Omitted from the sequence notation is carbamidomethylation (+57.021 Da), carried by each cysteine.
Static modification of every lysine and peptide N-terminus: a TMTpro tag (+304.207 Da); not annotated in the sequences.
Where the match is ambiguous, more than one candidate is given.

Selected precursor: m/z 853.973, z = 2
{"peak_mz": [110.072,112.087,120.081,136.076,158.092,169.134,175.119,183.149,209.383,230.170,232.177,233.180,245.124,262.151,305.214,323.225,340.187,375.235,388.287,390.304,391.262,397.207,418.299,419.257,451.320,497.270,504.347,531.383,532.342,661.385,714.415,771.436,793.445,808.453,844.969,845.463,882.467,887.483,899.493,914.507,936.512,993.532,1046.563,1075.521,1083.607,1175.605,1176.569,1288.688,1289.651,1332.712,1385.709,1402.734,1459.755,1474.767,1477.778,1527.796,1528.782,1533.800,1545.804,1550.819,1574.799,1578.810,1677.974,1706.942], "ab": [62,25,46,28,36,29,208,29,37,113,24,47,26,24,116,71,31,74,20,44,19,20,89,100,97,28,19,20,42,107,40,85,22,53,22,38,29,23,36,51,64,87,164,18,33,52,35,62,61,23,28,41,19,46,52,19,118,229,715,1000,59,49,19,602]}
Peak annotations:
| m/z | ion |
|---|---|
| 175.119 | y1 +R |
| 262.151 | y2 +S |
| 375.235 | y3 +I |
| 714.415 | y6 +PLE |
| 771.436 | y7 +G |
| 899.493 | y8 +Q |
| 1046.563 | y9 +F |
| 1175.605 | y10 +E |
| 1288.688 | y11 +L |
| 419.257 | b1 +N |
| 532.342 | b2 +L |
| 661.385 | b3 +E |
| 808.453 | b4 +F |
| 936.512 | b5 +Q |
| 993.532 | b6 +G |
| 1332.712 | b9 +PLE |
| 158.092 | y1-17 |
| 245.124 | y2-17 |
| 882.467 | y8-17 |
| 391.262 | a1 |
| 504.347 | a2 |
| 844.969 | precursor-18(2+) |
| 845.463 | precursor-17(2+) |
| 1706.942 | precursor |
| 340.187 | internal-PLE |
| 397.207 | internal-GPLE |
| 112.087 | Imm-R-17 |
| 120.081 | Imm-F |
| 305.214 | whole tag |
Best match: NLEFQGPLEISR (near certain)
Formula: C70[13C]7H124N18[15N]2O23; Monoisotopic mass: 1705.9324 Da; Matched intensity: 40%; From protein: Vacuolar protein sorting-associated protein 37C (VPS37C, A5D8V6); Organism: Homo sapiens; Observed mass: 1705.931 Da; Stretches of unproven order: P7-E9

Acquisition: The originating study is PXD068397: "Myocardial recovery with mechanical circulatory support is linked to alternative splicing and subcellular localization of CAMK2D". The analysed material came from Homo sapiens. The proteins had been digested by trypsin. The mass spectrometer was Q Exactive HF-X. Multiply charged fragments may be listed at their singly charged m/z, since the data were charge-deconvoluted.